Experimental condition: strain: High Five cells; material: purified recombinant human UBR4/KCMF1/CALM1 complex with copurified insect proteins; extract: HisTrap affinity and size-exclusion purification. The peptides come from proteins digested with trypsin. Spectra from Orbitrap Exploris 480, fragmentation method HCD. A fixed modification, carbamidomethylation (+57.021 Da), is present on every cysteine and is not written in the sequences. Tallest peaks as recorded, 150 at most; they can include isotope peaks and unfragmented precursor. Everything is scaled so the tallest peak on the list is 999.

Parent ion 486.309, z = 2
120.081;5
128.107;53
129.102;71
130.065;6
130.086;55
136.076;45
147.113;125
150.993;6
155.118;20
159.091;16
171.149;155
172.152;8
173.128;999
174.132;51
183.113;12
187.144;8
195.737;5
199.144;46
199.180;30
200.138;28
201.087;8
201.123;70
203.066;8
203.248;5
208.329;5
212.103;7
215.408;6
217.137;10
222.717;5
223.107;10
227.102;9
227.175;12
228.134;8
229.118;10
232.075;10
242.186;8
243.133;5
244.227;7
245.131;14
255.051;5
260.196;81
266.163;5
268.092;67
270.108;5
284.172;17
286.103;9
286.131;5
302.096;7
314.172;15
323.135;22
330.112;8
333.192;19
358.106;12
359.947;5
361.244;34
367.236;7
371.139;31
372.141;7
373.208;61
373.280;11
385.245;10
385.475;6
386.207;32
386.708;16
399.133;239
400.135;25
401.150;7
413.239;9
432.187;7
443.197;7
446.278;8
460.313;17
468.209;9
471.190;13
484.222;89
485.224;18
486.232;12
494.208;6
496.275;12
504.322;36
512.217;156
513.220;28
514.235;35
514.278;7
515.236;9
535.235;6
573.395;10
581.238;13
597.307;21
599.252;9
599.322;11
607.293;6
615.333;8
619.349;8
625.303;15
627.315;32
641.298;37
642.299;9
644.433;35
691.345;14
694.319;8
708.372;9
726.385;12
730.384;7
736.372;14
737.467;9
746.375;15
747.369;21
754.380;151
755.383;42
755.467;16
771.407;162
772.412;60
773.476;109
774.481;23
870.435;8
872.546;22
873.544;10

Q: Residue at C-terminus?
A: Lysine (K)

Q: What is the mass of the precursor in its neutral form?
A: 970.603 Da; that is (m/z − 1.00728) times 2.

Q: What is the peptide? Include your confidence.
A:
* VVEALVTLK [0.99]

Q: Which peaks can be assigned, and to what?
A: 147.11 y1 +K; 260.20 y2 +L; 361.24 y3 +T; 460.31 y4 +V; 573.40 y5 +L; 644.43 y6 +A; 773.48 y7 +E; 872.55 y8 +V; 199.14 b2 +VV; 129.10 y1-H2O; 130.09 y1-NH3; 242.19 y2-H2O; 755.47 y7-H2O; 171.15 a2; 314.17 EAL internal; 385.25 ALVT internal; 413.24 VEAL internal; 172.15 a2 13C; 774.48 y7 13C; 873.54 y8 13C